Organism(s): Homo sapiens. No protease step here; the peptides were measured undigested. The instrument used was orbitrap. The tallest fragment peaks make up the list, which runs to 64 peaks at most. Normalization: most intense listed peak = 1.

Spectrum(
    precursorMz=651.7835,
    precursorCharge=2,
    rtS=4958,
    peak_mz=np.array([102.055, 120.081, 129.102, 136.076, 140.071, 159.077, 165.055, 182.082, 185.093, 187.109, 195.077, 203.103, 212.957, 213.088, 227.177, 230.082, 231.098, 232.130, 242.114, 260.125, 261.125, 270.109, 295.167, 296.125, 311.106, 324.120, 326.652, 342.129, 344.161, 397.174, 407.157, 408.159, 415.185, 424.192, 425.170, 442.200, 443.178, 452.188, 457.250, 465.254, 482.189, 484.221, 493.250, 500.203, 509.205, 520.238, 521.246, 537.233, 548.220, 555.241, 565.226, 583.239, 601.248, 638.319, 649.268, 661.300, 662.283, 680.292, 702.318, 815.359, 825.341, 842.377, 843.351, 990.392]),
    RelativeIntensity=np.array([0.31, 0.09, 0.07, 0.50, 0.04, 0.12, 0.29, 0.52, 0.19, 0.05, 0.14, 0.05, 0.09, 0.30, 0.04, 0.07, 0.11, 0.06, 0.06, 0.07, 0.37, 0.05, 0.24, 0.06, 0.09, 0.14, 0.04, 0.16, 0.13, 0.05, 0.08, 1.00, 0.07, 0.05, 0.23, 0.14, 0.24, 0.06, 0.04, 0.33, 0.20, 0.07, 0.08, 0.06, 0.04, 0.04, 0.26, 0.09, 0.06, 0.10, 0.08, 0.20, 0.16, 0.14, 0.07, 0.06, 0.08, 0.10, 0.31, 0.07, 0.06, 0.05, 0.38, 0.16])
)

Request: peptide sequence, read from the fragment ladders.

Precursor record: m/z 651.7835 | charge 2+ | neutral mass 1301.552 Da.

The y ladder begins at 19.018 (water plus a proton) and is read from the C-terminus:
y1 182.082: +163.064 = Y
y2 295.167: +113.085 = L/I
y3 442.200: +147.033 = M(+15.99)
y5 702.318: +260.118 = a mass that would fit L/I + M(+15.99), or P + Y
Beyond the last y ion, up to the whole peptide (MH+): 600.24 = residues not identified by this step

b-ion ladder, read starting at the N-terminus, from a single proton (1.007):
b2 213.088: +212.081 = a mass that would fit D + P
b3 342.129: +129.041 = E
b4 443.178: +101.049 = T
b5 500.203: +57.025 = G
b6 601.248: +101.045 = T

What the steps support is <gap 212.081>ETGT<gap 260.118>M(ox)LY; they leave the rest open. Mass does not tell L from I, so L stands for either.

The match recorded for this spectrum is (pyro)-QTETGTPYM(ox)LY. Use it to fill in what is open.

(pyro)-QT accounts for the 212.081 gap (calc. 212.080).
PY accounts for the 260.118 gap (calc. 260.116).
Its calculated mass is 1301.549 Da, and the precursor gives 1301.552.

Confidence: 0.99
Fragment assignments: 182.08 (y1), 295.17 (y2), 442.20 (y3), 702.32 (y5), 213.09 (b2), 342.13 (b3), 443.18 (b4), 500.20 (b5), 601.25 (b6), 424.19 (y3-H2O), 638.32 (y5-CH4SO), 842.38 (y7-H2O), 195.08 (b2-H2O), 324.12 (b3-H2O), 425.17 (b4-H2O), 482.19 (b5-H2O), 583.24 (b6-H2O), 680.29 (b7-H2O), 843.35 (b8-H2O), 990.39 (b9-H2O), 185.09 (a2), 415.19 (a4), 159.08 (internal TG), 203.10 (internal TE-CO), 231.10 (internal TE), 242.11 (internal TGT-H2O), 260.13 (internal TGT), 261.13 (internal PY), 311.11 (internal YM(ox)), 408.16 (internal PYM(ox)), 509.21 (internal TPYM(ox)), 521.25 (internal PYM(ox)L), 102.06 (Imm-E), 136.08 (Imm-Y)